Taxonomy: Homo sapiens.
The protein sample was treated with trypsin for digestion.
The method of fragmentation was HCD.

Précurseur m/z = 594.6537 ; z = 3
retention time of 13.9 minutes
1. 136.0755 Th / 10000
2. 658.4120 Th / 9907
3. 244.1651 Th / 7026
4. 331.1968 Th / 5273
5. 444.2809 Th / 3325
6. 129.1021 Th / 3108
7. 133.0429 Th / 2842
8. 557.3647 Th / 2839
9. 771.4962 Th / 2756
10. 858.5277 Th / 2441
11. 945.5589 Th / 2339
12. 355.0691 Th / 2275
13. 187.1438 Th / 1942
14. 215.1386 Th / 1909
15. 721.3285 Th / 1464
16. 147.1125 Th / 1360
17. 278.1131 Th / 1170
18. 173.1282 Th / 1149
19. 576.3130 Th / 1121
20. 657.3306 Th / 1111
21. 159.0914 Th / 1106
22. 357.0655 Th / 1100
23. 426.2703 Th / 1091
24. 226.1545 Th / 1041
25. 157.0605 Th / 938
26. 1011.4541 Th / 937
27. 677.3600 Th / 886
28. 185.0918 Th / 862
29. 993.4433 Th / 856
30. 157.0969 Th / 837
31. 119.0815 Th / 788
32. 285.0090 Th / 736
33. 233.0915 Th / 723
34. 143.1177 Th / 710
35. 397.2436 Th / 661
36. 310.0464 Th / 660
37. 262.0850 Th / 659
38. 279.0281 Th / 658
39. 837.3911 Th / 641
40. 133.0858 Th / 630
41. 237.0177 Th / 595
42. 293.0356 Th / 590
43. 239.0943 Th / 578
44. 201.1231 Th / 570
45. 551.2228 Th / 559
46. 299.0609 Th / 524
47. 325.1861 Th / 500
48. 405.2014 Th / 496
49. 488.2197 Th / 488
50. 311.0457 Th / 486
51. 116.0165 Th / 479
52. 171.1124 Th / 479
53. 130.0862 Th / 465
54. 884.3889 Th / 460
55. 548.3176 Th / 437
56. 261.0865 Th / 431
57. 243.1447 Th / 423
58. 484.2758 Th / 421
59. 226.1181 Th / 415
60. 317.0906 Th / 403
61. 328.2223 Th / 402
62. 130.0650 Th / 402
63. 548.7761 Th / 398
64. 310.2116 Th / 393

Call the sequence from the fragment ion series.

Given a precursor m/z of 594.6537 and a charge of 3+, the neutral mass equals 1780.939 Da.

y series read C-terminus first; origin at water plus a proton (19.018):
y1 147.1125: +128.0947 = K
y2 244.1651: +97.0526 = P
y3 331.1968: +87.0317 = S
y4 444.2809: +113.0841 = L/I
y5 557.3647: +113.0838 = L/I
y6 658.4120: +101.0473 = T
y7 771.4962: +113.0842 = L/I
y8 858.5277: +87.0315 = S
y9 945.5589: +87.0312 = S
Intact peptide (MH+) less the final y ion: 836.39 = a gap, not read here

b fragments, read from the N-terminus, starting with one proton (1.007):
b2 278.1131: +277.1058 = possibly N + Y
b? 576.3130: +298.1999 = a gap, not read here
b? 677.3600: +101.0470 = T
b? 837.3911: +160.0311 = C(+57.02)
b? 1011.4541: +174.0630 = maybe S + S

Reading, N- to C-terminus: <gap 277.1058><gap 298.1999>TC[Carbamidomethyl]SSLTLLSPK (unresolved stretches are given as masses). Read L as L or I.

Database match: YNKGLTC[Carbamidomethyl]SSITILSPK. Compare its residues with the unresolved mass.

YN weighs 277.106, for the gap of 277.1058.
KGL weighs 298.200, for the gap of 298.1999.
The whole peptide comes to 1780.939 Da, against 1780.939 measured.

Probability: 99%
Annotated peaks:
- 147.11: y1
- 244.17: y2
- 331.20: y3
- 444.28: y4
- 557.36: y5
- 658.41: y6
- 771.50: y7
- 858.53: y8
- 945.56: y9
- 278.11: b2
- 576.31: b5
- 677.36: b6
- 837.39: b7
- 1011.45: b9
- 129.10: y1-H2O
- 130.09: y1-NH3
- 226.15: y2-H2O
- 157.10: y3-H2O++
- 426.27: y4-H2O
- 261.09: b2-NH3
- 993.44: b9-H2O
- 548.32: a5
- 143.12: int GL-CO
- 171.11: int GL
- 173.13: int SI-CO
- 185.09: int SP
- 187.14: int LT-CO
- 201.12: int SI
- 215.14: int LT
- 243.14: int NK
- 262.09: int TC[Carbamidomethyl]
- 310.21: int ITI-H2O
- 328.22: int ITI
- 133.04: Imm-C(cam)
- 136.08: Imm-Y